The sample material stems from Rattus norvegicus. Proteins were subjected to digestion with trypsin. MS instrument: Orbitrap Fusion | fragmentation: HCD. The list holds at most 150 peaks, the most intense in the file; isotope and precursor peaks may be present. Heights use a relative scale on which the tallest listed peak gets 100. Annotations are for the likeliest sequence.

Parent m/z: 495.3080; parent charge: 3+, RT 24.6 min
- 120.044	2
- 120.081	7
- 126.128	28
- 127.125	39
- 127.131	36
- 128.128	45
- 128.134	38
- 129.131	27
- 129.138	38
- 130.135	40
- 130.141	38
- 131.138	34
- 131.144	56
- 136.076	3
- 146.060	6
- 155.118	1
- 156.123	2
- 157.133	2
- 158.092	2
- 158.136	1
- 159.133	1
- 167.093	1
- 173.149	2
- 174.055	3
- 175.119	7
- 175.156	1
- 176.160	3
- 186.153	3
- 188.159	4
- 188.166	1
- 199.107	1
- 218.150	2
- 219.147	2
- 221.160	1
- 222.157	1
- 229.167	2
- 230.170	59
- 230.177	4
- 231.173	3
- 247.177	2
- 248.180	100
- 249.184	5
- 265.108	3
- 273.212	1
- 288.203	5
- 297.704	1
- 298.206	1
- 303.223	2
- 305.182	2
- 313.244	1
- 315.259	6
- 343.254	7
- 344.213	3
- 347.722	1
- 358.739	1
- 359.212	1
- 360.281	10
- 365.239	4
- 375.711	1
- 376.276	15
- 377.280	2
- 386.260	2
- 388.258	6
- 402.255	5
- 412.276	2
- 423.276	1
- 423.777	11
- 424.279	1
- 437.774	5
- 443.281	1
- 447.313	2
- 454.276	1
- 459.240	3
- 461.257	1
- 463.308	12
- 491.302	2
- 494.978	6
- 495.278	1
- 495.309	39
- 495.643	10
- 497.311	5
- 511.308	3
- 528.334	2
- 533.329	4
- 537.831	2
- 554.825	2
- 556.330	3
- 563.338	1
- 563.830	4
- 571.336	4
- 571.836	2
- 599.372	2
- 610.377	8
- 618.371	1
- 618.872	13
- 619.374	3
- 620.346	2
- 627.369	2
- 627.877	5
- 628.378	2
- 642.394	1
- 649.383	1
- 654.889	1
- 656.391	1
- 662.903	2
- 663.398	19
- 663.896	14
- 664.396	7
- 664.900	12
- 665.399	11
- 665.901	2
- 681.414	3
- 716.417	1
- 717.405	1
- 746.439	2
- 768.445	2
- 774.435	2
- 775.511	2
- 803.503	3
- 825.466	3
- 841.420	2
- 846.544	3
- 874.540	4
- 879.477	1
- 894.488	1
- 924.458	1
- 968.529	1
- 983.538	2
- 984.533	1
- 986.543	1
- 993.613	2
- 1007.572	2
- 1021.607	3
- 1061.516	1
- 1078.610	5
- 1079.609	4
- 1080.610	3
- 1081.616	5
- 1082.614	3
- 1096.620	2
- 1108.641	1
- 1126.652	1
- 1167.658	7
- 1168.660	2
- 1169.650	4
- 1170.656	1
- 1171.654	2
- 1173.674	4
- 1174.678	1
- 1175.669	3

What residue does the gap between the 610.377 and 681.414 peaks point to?
Peak-to-peak difference 71.037; matches alanine (A), residue mass 71.037.

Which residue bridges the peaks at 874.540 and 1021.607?
With a residue mass of 147.068, phenylalanine (F) matches the gap of 147.067.

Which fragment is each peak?
mz,ion
376.276,y1 +K(+229.16)
463.308,y2 +S
610.377,y3 +F
681.414,y4 +A
768.445,y5 +S
358.739,b2^2+ +(+229.16)-K(+229.16)E
803.503,b3 +S
402.255,b3^2+
874.540,b4 +A
437.774,b4^2+
1021.607,b5 +F
511.308,b5^2+
1108.641,b6 +S
554.825,b6^2+
663.398,y4-H2O
879.477,y6-H2O
775.511,a3
846.544,a4
993.613,a5
495.309,parent^3+
120.081,imm. F
230.170,cleaved tag
126.128,reporter ion
127.125,reporter ion
127.131,reporter ion
128.128,reporter ion
128.134,reporter ion
129.131,reporter ion
129.138,reporter ion
130.135,reporter ion
130.141,reporter ion
131.138,reporter ion
131.144,reporter ion
231.173,cleaved tag M+1
377.280,y1 M+1
495.643,parent^3+ M+1
664.396,y4-H2O M+1

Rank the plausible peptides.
{"(+229.16)-K(+229.16)ESAFSK(+229.16)": 0.98}

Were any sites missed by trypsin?
It contains 1, located after K1.

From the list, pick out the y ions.
y1, y2, y3, y4 and y5.

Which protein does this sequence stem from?
TATA box-binding protein-associated factor RNA polymerase I subunit D (Taf1d, Q5M948), residues 250 to 256.